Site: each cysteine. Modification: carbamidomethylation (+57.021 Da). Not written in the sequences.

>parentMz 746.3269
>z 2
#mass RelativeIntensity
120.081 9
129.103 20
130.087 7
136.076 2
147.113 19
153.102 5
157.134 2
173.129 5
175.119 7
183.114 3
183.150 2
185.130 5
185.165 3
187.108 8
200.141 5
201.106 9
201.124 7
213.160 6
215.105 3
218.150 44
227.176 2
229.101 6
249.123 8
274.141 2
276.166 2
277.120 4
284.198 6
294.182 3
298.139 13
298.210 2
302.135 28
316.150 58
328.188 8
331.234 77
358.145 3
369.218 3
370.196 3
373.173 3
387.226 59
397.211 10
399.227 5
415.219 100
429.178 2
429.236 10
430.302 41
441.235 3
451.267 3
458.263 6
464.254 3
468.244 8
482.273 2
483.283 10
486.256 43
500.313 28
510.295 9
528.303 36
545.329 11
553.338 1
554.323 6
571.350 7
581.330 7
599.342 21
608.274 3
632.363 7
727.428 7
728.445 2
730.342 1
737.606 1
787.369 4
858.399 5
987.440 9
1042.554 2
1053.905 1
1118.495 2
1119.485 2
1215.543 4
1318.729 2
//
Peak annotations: 129.103 (y1-H2O); 147.113 (y1); 120.081 (immonium F); 987.440 (y9); 249.123 (a2); 130.087 (y1-NH3); 858.399 (y8); 277.120 (b2); 787.369 (y7); 1215.543 (y11); 608.274 (y11 2+); 294.182 (y2); 136.076 (immonium Y); 1118.495 (y10); 730.342 (y6)
Putative peptide: FEPMEAGSGYEFK
P(correct): 0.90
Also possible: none
Chemical formula: C68H94N14O22S; Precursor error: +0.3 ppm; Bond coverage: 8 of 12; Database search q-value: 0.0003; Stretches of unproven order: F1-E2, S8-E11

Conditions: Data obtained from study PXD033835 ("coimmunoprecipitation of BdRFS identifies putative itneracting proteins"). Organism: Brachypodium distachyon. Experimental condition: material: leaf; health: healthy; extract: co-immunoprecipitation eluate, in-gel trypsin digest. The protease here was trypsin. Analysis was carried out on Q Exactive HF. These are deconvoluted peaks, so an ion of higher charge, the precursor included, can appear at its 1+ m/z.